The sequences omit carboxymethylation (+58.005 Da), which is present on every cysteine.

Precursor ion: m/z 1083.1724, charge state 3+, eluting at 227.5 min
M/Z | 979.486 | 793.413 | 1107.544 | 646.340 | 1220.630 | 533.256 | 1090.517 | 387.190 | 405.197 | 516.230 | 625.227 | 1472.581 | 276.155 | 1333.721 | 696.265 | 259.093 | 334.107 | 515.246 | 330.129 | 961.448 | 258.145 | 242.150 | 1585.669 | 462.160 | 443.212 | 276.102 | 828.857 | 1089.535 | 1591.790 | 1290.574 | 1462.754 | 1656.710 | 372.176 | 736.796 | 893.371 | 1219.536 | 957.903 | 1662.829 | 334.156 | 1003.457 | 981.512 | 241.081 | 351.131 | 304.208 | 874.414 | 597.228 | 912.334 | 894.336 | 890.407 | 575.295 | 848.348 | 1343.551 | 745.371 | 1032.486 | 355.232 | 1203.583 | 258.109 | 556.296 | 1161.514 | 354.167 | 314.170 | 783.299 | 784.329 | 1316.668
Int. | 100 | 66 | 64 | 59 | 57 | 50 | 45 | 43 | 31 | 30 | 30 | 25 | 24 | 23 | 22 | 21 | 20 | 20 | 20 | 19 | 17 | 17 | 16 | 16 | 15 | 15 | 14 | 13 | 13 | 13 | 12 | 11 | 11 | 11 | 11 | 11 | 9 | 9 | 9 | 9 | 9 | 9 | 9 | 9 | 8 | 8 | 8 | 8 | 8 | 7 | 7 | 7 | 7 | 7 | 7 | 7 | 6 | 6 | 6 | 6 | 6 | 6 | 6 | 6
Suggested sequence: DAM(+15.99)QYASESKDTELAEELLQWFLQEEK [very strong]
PTMs: oxidation on M3 | Chemical formula: C142H215N33O52S | Theoretical neutral mass: 3246.4915 Da | Error: +1.2 ppm | Explained intensity: 88% | Cleavages seen: 20 of 26 | Measured neutral mass: 3246.495 Da | Order taken from the database: D1-M3, S9-T12, E26-K27
Annotated peaks: 241.081 int(EE-H2O), 242.150 int(LQ), 258.109 int(QE), 258.145 y2-H2O, 259.093 int(EE), 276.102 int(M(+15.99)Q), 276.155 y2, 314.170 int(ELA), 330.129 int(AEE), 334.107 b3, 334.156 int(WF), 354.167 int(EEL-H2O), 355.232 int(LLQ), 372.176 int(EEL), 387.190 y3-H2O, 405.197 y3, 443.212 int(ELAE), 462.160 b4, 515.246 y4-H2O, 516.230 y4-NH3, 533.256 y4, 575.295 int(LQWF), 625.227 b5, 646.340 y5, 696.265 b6, 736.796 b13^2, 783.299 b7, 784.329 b14-H2O^2, 793.413 y6, 828.857 b15^2, 893.371 b16^2, 894.336 b8-H2O, 912.334 b8, 957.903 b17^2, 979.486 y7, 1089.535 y8-H2O, 1090.517 y8-NH3, 1107.544 y8, 1219.536 b21-NH3^2, 1220.630 y9, 1333.721 y10, 1343.551 b12, 1462.754 y11, 1472.581 b13, 1585.669 b14, 1591.790 y12, 1656.710 b15, 1662.829 y13

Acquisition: The study covers Callithrix jacchus and Mus musculus. Protease for the digest: trypsin. Tandem mass spectra were obtained on Q Exactive HF-X by means of HCD fragmentation.